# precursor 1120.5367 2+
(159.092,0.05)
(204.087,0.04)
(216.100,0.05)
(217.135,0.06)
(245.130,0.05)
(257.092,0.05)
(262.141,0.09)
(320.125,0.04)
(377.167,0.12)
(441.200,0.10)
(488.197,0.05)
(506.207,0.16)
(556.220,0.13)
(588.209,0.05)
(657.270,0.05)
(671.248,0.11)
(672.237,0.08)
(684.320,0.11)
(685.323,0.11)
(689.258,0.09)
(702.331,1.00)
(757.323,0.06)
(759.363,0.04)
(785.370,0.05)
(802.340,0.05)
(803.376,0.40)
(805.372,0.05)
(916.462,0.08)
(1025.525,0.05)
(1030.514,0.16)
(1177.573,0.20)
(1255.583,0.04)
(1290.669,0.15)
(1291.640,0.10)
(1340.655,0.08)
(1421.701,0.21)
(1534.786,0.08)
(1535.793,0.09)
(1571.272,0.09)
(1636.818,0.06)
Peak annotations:
- int(NT), 216.100
- int(IM-CO), 217.135
- int(IM), 245.130
- y2, 262.141
- b3, 320.125
- y3, 377.167
- int(PVED), 441.200
- y4-H2O, 488.197
- y4, 506.207
- b6-NH3, 588.209
- y6-H2O, 684.320
- b7-NH3, 689.258
- y6, 702.331
- y7-H2O, 785.370
- b8-NH3, 802.340
- y7, 803.376
- y8, 916.462
- y9, 1030.514
- y10, 1177.573
- y11, 1290.669
- y12, 1421.701
- y13, 1534.786
- y13 13C, 1535.793
Rank 1: GFDGNNTIMLFNITPVEDDK
Match probability: 99%
Mods: none
Calculated monoisotopic mass: 2239.0467 Da
Matched intensity: 74%
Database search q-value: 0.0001
Residues the ladder does not order: G1-D3, G4-T7, P15-V16, D19-K20

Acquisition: Digest: trypsin. The experiment used HCD for fragmentation.